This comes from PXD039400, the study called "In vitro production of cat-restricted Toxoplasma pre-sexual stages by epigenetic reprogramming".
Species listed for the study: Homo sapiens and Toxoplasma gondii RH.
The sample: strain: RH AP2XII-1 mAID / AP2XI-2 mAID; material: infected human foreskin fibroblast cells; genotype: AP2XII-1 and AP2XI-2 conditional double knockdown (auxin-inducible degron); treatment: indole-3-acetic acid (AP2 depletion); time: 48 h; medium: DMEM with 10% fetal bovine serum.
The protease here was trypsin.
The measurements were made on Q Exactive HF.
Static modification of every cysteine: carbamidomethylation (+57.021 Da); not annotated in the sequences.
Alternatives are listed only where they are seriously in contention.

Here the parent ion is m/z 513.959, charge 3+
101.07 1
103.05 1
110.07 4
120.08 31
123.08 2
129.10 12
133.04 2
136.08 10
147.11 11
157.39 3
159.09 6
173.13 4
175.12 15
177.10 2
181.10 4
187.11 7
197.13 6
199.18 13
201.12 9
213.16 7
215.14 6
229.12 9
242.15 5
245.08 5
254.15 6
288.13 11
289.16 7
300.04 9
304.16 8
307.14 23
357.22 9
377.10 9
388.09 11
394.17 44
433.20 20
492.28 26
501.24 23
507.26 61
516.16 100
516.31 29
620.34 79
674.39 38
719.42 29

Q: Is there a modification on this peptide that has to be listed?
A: No modification to report.

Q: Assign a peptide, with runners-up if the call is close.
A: LKDLGFFVLLSCK
Estimated confidence: 0.99

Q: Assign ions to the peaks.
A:
620.34  y5
507.26  y4
394.17  y3
674.39  b6
120.08  Imm-F
719.42  y6
307.14  y2
129.10  y1-18
147.11  y1
229.12  int DL
201.12  int LS
357.22  b3
213.16  int VL
173.13  int LS-28
133.04  Imm-C(cam)

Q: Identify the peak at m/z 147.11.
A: The m/z 147.11 peak is y1, meaning the last residue (K), charge 1+.